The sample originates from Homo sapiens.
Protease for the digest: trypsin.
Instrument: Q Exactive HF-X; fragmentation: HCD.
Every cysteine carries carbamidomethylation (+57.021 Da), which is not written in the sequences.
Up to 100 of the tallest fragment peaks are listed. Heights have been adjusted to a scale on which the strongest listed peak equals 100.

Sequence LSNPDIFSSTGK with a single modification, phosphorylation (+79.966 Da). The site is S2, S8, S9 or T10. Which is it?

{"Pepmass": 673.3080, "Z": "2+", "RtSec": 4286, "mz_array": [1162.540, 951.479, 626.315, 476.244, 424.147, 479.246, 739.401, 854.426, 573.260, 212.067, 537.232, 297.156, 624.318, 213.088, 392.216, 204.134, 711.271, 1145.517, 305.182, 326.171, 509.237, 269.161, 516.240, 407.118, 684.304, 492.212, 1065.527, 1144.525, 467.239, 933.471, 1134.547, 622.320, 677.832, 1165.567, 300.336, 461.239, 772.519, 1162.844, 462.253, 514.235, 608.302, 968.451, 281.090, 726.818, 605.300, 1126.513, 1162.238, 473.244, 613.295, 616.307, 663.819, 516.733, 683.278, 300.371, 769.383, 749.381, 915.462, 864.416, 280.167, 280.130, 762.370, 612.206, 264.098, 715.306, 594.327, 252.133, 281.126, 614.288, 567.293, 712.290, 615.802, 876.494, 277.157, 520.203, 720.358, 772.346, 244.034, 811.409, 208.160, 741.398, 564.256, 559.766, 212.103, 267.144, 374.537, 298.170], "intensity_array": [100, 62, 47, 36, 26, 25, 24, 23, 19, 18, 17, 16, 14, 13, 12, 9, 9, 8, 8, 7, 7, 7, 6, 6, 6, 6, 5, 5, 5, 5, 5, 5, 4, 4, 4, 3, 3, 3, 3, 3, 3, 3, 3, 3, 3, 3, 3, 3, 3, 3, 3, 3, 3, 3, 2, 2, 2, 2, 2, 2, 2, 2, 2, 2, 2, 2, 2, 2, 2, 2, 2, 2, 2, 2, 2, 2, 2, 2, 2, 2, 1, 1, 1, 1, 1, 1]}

The signal assigned to y9++ at 476.244, y6 at 626.315 and y9 at 951.479 is compatible with S2 and not with S8. The observation of y9++ at 476.244, y6 at 626.315 and y9 at 951.479 is consistent with S2 and inconsistent with S9. Fits S2, not T10: y9++ at 476.244, y6 at 626.315 and y9 at 951.479. The modification is on S2: LS[+79.9663]NPDIFSSTGK.

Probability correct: 99%
Assigned peaks: y2 204.134, y3 305.182, y4 392.216, y5 479.246, y6 626.315, y7 739.401, y8 854.426, y9 951.479, y9++ 476.244, y10 1065.527, b2 281.090, y5-H2O 461.239, y6-H2O 608.302, y9-H2O 933.471, y9-H2O++ 467.239, y11-H3PO4 1134.547, b3-H3PO4 297.156, b5-H3PO4 509.237, b6-H3PO4 622.320, b7-H3PO4 769.383, prec-H3PO4++ 624.318, int. NP 212.103, int. PD 213.088, int. PDI 326.171